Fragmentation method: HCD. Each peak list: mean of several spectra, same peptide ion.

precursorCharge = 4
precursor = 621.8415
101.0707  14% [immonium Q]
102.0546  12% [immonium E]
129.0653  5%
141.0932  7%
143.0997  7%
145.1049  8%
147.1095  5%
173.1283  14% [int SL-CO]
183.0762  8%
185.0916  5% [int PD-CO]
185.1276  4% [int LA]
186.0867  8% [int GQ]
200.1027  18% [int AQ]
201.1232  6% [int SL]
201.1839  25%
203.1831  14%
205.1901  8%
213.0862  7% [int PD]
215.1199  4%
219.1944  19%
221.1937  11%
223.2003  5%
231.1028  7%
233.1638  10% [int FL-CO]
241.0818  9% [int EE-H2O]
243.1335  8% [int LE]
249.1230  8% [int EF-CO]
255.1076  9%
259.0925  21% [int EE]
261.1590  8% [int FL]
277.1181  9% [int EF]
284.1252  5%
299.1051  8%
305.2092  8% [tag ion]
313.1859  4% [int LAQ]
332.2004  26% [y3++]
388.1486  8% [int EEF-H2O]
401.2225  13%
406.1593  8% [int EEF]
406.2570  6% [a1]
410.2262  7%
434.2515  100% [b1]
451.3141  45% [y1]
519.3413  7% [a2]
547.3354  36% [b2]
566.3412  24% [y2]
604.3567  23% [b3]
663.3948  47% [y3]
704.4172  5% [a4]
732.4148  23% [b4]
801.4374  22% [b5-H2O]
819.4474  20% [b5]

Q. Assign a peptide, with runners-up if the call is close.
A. (itraq8)-EIGQSLEEFLAQATPDK(itraq8) (prob. 0.99)

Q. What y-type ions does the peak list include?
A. y1, y2 and y3.

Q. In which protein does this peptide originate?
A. Sedoheptulose-1,7-bisphosphatase, chloroplastic (At3g55800, P46283), residues 75 to 91.

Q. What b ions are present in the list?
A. b1, b2, b3, b4 and b5.

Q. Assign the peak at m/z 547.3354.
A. Ion b2 is the peak at m/z 547.3354: the first 2 residues (EI), charge 1+.